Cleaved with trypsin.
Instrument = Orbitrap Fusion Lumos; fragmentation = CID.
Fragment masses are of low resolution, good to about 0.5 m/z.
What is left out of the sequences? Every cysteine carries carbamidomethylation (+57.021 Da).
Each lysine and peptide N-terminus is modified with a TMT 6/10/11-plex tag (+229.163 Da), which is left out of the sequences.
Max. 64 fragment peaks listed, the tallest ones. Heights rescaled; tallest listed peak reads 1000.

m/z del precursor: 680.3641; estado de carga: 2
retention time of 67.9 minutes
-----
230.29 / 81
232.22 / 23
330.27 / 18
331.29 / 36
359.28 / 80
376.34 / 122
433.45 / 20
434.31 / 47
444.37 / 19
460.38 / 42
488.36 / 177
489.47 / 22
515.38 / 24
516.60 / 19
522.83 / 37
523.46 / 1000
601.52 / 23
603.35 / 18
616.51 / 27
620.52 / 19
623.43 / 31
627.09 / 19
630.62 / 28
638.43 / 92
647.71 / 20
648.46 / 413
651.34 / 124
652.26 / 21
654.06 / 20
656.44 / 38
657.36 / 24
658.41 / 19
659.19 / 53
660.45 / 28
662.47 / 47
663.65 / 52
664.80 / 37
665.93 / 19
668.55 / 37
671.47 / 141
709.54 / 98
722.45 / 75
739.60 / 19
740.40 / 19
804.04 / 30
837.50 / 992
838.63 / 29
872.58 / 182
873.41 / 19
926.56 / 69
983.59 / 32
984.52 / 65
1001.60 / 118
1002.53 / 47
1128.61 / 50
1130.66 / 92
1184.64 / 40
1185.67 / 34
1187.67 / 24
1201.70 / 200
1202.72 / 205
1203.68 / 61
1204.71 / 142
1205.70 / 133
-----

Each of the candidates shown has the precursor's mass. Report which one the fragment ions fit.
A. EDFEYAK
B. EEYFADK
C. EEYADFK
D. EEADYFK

Choice C (EEYADFK). Totals of matched b and y ions: 5 for A, 8 for B, 12 for C and 8 for D.

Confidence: 99%
Fragment annotation: y2 = 523.46, b5 = 837.50, y5 = 872.58, b2 = 488.36, parent-H2O²⁺ = 671.47, b3 = 651.34, y1 = 376.34, y6 = 1001.60, y4 = 709.54, y3 = 638.43, b1 = 359.28, b4 = 722.45, y6 M+1 = 1002.53, a2 = 460.38, a1 = 331.29, y6-H2O = 983.59, a3 = 623.43, b5 M+1 = 838.63, b2 M+1 = 489.47, b3 M+1 = 652.26, y5 M+1 = 873.41